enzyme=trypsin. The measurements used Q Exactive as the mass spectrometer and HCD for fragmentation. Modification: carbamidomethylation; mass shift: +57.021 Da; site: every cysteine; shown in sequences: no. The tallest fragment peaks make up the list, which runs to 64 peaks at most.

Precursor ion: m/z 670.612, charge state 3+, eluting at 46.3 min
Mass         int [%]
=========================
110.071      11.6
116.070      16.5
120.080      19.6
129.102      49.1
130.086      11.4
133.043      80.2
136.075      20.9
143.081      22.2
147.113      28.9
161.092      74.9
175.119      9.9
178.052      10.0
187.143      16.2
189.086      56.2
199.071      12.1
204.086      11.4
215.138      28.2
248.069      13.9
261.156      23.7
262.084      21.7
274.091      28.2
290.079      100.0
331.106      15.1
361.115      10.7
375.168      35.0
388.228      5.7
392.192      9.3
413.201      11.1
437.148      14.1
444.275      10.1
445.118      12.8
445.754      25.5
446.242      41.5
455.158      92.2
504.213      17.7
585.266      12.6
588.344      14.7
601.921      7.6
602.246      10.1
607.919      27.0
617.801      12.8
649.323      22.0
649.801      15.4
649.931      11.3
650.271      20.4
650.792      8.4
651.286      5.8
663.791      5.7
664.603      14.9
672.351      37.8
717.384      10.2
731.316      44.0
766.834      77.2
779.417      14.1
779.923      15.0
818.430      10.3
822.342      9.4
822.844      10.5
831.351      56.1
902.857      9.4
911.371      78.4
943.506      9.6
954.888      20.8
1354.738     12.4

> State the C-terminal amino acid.
That is lysine (K).

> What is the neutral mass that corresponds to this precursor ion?
Result 2008.814 Da; calc: (m/z − 1.00728) × 3.

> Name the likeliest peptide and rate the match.
1) TSCEAYEEDRETFMNK (confidence 99%)

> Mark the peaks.
120.080,Imm-F
129.102,y1-H2O
130.086,y1-NH3
133.043,Imm-C(cam)
136.075,Imm-Y
147.113,y1
161.092,a2
189.086,b2
261.156,y2
331.106,b3-H2O
361.115,int. CEA
375.168,y3-NH3
392.192,y3
585.266,y9^2+
607.919,y14^3+
664.603,parent-H2O^3+
731.316,y11^2+
766.834,y12^2+
822.342,y13-H2O^2+
822.844,y13-NH3^2+
831.351,y13^2+
902.857,y14-NH3^2+
911.371,y14^2+
954.888,y15^2+